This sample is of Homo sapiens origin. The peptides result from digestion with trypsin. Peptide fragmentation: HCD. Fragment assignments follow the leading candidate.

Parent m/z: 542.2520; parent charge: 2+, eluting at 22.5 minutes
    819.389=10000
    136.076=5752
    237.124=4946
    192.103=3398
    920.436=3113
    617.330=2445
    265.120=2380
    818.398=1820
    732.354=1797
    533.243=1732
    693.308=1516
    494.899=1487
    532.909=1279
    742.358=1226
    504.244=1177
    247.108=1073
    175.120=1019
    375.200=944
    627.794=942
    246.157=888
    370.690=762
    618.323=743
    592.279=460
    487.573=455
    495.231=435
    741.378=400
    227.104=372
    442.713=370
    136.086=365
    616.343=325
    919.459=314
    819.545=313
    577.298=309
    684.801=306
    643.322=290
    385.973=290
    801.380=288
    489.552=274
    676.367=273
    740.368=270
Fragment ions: immonium Y (136.08); y1 (175.12); a2 (237.12); y2 (246.16); b2-H2O (247.11); b2 (265.12); y3 (375.20); y4 (504.24); precursor-H2O 2+ (533.24); y5 (617.33); y6 (732.35); y7-H2O (801.38); y7 (819.39); y8 (920.44)
Matches:
1. YTSDLEQ(+0.98)AR - 99%
Chemical formula: C45H70N12O19; Monoisotopic mass: 1082.4880 Da; Backbone bonds with an ion: 8 of 8; Protein: Epsin-3 (EPN3, Q9H201); Residues: 195-203; Taxon: Homo sapiens